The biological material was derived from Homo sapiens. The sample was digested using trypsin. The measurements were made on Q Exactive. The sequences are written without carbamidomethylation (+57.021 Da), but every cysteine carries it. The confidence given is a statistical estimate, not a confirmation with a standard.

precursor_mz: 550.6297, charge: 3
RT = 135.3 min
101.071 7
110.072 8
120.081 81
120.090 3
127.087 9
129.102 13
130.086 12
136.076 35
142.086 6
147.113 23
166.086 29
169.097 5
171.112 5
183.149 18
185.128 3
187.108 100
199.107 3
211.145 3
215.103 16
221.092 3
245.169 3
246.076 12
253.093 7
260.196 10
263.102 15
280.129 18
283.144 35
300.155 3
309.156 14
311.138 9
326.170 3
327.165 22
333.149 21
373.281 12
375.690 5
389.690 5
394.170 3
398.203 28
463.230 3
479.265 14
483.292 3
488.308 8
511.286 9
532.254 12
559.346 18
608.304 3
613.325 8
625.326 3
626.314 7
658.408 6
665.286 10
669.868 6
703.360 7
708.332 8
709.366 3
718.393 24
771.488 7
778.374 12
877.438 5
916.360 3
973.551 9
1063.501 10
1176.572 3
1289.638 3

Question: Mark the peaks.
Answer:
147.113 y1 +K
260.196 y2 +L
373.281 y3 +L
488.308 y4 +D
559.346 y5 +A
658.408 y6 +V
973.551 y9 +SDL
613.325 y11(2+) +DH
669.868 y12(2+) +I
718.393 y13(2+) +P
479.265 y13(3+)
215.103 b2 +DV
129.102 y1-H2O
130.086 y1-NH3
187.108 a2
300.155 internal ADL
326.170 internal PID
463.230 internal PIDH
665.286 internal PIDHSD
110.072 Imm-H

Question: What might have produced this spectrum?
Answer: DVPIDHSDLVADLLK (very high)